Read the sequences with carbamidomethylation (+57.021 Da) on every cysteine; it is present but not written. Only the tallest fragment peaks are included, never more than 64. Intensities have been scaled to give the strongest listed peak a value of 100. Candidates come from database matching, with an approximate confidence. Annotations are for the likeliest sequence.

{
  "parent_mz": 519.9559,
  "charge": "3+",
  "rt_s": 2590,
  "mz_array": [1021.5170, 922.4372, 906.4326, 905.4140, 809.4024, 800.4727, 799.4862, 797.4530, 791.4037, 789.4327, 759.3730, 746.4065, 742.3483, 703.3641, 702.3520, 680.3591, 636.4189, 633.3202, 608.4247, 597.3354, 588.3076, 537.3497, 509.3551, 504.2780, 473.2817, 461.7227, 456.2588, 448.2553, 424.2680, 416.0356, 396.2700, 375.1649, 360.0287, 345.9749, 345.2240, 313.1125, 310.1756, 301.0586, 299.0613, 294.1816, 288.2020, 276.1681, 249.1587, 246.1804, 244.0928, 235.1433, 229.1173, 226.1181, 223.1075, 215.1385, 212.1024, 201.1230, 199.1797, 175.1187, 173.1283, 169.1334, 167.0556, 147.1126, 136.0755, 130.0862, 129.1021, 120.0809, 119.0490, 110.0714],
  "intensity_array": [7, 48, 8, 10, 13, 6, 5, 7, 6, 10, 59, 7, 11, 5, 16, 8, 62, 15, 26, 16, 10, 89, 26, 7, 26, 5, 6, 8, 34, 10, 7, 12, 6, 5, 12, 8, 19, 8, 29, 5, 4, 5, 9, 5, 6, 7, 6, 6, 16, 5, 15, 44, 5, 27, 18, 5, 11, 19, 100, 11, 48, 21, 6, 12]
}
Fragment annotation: 136.0755: Imm-Y; 175.1187: y(1); 244.0928: int(DQ); 288.2020: y(2); 345.2240: y(3); 396.2700: a(4); 424.2680: b(4); 456.2588: y(4)-NH3; 461.7227: y(8)(2+); 473.2817: y(4); 509.3551: a(5); 537.3497: b(5); 588.3076: y(5); 608.4247: a(6); 636.4189: b(6); 702.3520: y(6); 742.3483: y(7)-NH3; 759.3730: y(7); 799.4862: b(7); 905.4140: y(8)-NH3; 922.4372: y(8)
Peptide candidates: {"RGPLIVYGNDQGIR": 0.99}
PTMs: none
Molecular formula: C68H112N22O20
Calculated mass: 1556.8423 Da
Intensity explained: 54%
Backbone bonds with an ion: 10 of 13
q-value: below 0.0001

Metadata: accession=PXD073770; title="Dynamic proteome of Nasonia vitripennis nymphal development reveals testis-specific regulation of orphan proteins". The sample was sourced from Nasonia vitripennis. The proteins underwent trypsin digestion. Tandem mass spectra were obtained on Q Exactive HF.